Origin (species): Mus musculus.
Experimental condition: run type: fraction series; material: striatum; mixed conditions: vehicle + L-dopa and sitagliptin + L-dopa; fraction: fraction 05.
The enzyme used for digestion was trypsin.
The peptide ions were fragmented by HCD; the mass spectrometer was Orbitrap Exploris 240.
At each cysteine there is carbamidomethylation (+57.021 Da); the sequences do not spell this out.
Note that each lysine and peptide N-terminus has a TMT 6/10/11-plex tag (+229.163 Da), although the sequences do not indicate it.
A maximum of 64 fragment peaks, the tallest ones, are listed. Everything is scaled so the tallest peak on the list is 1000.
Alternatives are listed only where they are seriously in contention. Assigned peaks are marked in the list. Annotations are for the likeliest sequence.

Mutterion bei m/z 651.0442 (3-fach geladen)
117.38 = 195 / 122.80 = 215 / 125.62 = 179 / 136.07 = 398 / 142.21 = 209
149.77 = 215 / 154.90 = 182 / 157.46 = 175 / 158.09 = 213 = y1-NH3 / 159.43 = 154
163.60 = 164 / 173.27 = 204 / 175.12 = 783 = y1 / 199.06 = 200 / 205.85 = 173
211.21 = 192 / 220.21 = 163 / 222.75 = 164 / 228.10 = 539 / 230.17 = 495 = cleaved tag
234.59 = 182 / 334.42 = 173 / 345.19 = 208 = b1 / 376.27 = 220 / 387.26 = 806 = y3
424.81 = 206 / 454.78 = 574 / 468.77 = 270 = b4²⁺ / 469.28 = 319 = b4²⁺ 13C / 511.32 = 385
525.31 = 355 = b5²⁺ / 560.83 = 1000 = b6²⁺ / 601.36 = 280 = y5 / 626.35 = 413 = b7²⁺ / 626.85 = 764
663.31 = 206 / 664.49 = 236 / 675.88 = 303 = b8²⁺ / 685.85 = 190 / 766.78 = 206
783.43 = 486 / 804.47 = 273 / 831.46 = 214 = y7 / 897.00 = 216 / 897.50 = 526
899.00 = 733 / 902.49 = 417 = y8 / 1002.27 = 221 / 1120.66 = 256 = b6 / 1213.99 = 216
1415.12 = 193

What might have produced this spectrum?
DKSFLAMVVDIVR (0.99)

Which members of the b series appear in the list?
b1, b4, b5, b6, b7 and b8.

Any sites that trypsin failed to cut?
Missed sites: 1, after K2.

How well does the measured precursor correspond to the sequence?
Computed m/z 651.0532, giving -13.8 ppm error.